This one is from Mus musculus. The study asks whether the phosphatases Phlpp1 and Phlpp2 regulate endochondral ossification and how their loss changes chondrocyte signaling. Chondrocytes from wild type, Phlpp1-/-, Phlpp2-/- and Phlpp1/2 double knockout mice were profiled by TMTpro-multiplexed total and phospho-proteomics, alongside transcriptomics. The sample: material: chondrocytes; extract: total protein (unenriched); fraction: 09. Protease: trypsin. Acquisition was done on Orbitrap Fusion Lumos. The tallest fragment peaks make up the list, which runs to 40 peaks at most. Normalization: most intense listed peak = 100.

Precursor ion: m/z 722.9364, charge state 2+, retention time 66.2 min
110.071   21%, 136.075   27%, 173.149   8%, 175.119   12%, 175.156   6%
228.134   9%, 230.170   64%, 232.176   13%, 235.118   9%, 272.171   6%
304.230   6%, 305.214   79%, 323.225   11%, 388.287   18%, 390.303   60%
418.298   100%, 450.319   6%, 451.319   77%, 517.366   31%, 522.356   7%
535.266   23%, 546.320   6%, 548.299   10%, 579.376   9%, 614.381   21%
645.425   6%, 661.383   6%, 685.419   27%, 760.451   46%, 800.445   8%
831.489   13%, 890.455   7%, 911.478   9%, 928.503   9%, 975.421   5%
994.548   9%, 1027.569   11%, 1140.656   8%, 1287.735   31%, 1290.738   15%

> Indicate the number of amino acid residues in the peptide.
Number of residues: 7.

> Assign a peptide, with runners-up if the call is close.
  [TMTpro]-IVQDAYK[TMTpro] [99%]

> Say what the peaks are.
136.075 (Y immonium); 228.134 (VQ internal); 305.214 (tag ion); 390.303 (a_1); 418.298 (b_1); 451.319 (y_1); 517.366 (b_2); 614.381 (y_2); 645.425 (b_3); 685.419 (y_3); 760.451 (b_4); 800.445 (y_4); 831.489 (b_5); 911.478 (y_5-NH3); 928.503 (y_5); 994.548 (b_6); 1027.569 (y_6)

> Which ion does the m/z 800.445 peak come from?
The m/z 800.445 peak is y_4, meaning the last 4 residues (DAYK), charge 1+.

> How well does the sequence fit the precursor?
The theoretical m/z is 722.9364, which gives an error of 0.0 ppm.

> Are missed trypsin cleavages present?
None present.

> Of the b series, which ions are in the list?
b1, b2, b3, b4, b5 and b6.